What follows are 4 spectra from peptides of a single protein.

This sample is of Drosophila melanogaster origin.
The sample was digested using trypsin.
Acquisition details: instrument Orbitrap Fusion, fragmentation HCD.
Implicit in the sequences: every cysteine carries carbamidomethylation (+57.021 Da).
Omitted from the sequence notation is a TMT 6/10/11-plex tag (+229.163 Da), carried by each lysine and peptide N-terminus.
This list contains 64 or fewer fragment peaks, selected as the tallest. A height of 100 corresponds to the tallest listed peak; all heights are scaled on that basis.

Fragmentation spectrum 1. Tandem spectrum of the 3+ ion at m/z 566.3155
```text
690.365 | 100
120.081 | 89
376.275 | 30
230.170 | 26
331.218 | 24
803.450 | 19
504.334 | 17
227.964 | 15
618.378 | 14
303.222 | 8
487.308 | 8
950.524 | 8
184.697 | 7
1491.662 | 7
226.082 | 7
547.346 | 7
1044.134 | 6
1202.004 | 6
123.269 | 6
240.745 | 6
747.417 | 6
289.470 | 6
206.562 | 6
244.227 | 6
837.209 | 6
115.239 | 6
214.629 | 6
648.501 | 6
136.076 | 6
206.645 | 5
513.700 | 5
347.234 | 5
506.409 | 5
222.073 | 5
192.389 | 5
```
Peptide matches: {"TPFDLFENQK": "confident, 99%"}
Fragment matches:
120.081 → imm F
230.170 → cleaved tag
303.222 → a1
331.218 → b1
376.275 → y1
487.308 → y2-NH3
504.334 → y2
547.346 → a3
618.378 → y3
690.365 → b4
747.417 → y4
803.450 → b5
950.524 → b6

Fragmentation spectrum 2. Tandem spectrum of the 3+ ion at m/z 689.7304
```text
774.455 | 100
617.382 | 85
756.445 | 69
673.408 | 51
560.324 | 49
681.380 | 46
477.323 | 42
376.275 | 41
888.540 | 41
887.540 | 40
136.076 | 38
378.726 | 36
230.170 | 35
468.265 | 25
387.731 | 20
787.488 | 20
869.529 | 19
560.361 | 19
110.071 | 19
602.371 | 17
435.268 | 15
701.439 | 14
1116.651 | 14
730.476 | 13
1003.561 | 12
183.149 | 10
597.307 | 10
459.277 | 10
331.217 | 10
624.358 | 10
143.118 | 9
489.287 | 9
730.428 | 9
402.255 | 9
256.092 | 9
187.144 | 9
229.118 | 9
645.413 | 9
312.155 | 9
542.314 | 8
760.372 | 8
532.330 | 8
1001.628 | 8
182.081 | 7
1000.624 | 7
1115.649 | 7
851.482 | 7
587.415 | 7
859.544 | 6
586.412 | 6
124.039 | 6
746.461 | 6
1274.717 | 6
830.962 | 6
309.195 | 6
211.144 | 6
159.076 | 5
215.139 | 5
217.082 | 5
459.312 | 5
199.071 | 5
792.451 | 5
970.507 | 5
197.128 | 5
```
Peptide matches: {"TAGTLTIIDTGIGM[Oxidation]TK": "confident, 99%"}
Fragment matches:
159.076 → GT internal
187.144 → TL-CO internal
197.128 → TL-H2O internal
199.071 → DT-H2O internal
215.139 → TL internal
217.082 → DT internal
229.118 → ID internal
230.170 → cleaved tag
331.217 → b1
376.275 → y1
402.255 → b2
459.277 → b3
459.312 → y2-H2O
477.323 → y2
532.330 → a4
542.314 → b4-H2O
560.324 → b4
560.361 → y3-CH4SO
617.382 → y4-CH4SO
624.358 → y3
645.413 → a5
673.408 → b5
681.380 → y4
746.461 → a6
756.445 → b6-H2O
774.455 → b6
787.488 → y6-CH4SO
851.482 → y6
859.544 → a7
869.529 → b7-H2O
887.540 → b7
888.540 → y7-CH4SO
1000.624 → b8
1001.628 → b8+i
1003.561 → y8-CH4SO
1115.649 → b9
1116.651 → y9-CH4SO

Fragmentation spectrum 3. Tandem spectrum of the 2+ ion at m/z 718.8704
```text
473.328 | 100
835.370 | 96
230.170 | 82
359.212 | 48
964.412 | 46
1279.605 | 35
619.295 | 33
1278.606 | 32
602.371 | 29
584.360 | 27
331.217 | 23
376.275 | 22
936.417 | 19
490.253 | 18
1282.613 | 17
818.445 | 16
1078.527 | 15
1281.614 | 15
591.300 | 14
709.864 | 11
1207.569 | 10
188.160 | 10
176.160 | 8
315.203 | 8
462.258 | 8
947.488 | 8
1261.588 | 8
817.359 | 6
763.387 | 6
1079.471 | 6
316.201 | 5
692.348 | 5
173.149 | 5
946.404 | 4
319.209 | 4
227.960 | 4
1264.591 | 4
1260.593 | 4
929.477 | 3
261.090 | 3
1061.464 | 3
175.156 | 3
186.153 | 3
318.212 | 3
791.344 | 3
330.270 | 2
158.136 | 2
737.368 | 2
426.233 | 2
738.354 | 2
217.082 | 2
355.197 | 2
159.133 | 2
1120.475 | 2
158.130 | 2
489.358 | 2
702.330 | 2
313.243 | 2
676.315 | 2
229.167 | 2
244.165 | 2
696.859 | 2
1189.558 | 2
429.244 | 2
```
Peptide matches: {"EMETDEPK": "confident, 99%"}
Fragment matches:
217.082 → TD internal
230.170 → cleaved tag
261.090 → ME internal
331.217 → a1
359.212 → b1
376.275 → y1
462.258 → a2
473.328 → y2
490.253 → b2
584.360 → y3-H2O
591.300 → a3
602.371 → y3
619.295 → b3
702.330 → b4-H2O
709.864 → p-H2O²⁺
817.359 → b5-H2O
818.445 → y5
835.370 → b5
929.477 → y6-H2O
936.417 → a6
946.404 → b6-H2O
947.488 → y6
964.412 → b6
1061.464 → b7
1078.527 → y7

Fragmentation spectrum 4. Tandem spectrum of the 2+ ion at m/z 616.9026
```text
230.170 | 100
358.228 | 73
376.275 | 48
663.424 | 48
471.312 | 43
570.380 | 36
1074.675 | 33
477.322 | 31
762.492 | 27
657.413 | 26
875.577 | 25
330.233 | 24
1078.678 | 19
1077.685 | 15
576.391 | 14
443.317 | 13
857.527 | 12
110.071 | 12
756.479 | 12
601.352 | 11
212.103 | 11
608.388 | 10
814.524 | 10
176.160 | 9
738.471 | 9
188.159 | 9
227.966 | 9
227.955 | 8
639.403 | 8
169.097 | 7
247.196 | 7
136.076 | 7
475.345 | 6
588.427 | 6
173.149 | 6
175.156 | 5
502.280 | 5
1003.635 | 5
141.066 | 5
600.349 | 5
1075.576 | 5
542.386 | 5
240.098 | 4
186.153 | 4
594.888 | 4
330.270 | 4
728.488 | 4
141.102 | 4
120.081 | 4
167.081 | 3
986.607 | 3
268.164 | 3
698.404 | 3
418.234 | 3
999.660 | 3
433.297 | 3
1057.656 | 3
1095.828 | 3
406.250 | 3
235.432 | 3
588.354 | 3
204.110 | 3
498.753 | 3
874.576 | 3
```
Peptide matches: {"QLVSVTK": "confident, 99%"}
Fragment matches:
230.170 → cleaved tag
330.233 → a1
358.228 → b1
376.275 → y1
443.317 → a2
471.312 → b2
477.322 → y2
542.386 → a3
570.380 → b3
576.391 → y3
608.388 → p-NH3²⁺
639.403 → b4-H2O
657.413 → b4
663.424 → y4
728.488 → a5
738.471 → b5-H2O
756.479 → b5
762.492 → y5
857.527 → b6
875.577 → y6

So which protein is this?
Heat shock protein 83 (Hsp83, P02828).

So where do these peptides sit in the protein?
TAGTLTIIDTGIGMTK (73-88), EMETDEPK (235-242), TPFDLFENQK (332-341), QLVSVTK (525-531).

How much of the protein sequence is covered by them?
41 of the 717 residues, or 6%.